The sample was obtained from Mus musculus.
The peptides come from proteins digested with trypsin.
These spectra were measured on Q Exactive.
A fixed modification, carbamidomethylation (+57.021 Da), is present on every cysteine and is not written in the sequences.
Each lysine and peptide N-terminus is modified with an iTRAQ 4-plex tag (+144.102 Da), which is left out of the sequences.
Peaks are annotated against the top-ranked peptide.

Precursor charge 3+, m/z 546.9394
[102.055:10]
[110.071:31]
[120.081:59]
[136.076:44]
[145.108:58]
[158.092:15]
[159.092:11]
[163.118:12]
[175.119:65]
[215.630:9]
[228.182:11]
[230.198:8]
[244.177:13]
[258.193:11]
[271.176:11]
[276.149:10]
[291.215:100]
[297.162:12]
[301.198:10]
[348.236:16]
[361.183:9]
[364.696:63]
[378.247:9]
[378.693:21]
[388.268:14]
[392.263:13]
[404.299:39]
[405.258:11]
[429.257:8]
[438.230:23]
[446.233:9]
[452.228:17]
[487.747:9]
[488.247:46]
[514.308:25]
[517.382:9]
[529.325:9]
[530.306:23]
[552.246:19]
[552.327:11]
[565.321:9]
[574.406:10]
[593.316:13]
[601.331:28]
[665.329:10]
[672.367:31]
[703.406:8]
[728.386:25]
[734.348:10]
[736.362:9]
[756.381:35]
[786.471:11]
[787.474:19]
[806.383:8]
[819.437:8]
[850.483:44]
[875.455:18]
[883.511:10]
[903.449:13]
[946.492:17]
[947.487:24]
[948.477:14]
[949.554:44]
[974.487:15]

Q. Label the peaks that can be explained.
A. imm. E (102.055), imm. F (120.081), imm. Y (136.076), intact tag (145.108), y1-NH3 (158.092), y1 (175.119), b2^2+ (215.630), b3^2+ (297.162), b4^2+ (378.693), b5^2+ (452.228), b6^2+ (487.747), y4-CH4SO (488.247), y4 (552.246), a3 (565.321), b3 (593.316), y5-CH4SO (601.331), y5 (665.329), y6-CH4SO (672.367), a4 (728.386), y6 (736.362), b4 (756.381), y7-CH4SO (819.437), a5 (875.455), b5 (903.449), a6 (946.492), b6 (974.487)

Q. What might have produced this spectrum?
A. REYYFAITM(ox)ER (prob. 0.99)

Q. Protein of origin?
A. Succinate--CoA ligase [ADP-forming] subunit beta, mitochondrial (Sucla2, Q9Z2I9), residues 165 to 175.

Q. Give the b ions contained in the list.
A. b2, b3, b4, b5 and b6.